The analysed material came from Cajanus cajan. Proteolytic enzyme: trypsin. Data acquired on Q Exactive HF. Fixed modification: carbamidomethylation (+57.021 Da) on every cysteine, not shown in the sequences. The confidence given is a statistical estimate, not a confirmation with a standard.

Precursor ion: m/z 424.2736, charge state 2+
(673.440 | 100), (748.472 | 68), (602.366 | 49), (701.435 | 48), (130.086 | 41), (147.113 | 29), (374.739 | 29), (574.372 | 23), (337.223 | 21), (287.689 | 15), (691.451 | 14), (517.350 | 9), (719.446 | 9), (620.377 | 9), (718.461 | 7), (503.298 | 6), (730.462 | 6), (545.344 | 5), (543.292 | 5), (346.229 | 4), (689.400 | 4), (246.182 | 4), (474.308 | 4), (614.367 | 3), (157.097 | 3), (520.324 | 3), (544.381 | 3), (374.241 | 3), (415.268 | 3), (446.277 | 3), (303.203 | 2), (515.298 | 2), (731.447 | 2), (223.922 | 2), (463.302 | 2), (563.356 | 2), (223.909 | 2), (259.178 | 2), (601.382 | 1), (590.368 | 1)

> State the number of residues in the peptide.
The peptide has 7 residues.

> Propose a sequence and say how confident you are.
VKINFVK, 90%

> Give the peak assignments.
147.113 → y1
246.182 → y2
620.377 → y5
748.472 → y6
374.739 → y6 2+
602.366 → b5
701.435 → b6
130.086 → y1-NH3
731.447 → y6-NH3
574.372 → a5
673.440 → a6
415.268 → precursor-H2O 2+
503.298 → int KINF

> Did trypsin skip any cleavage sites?
It contains 1, located after K2.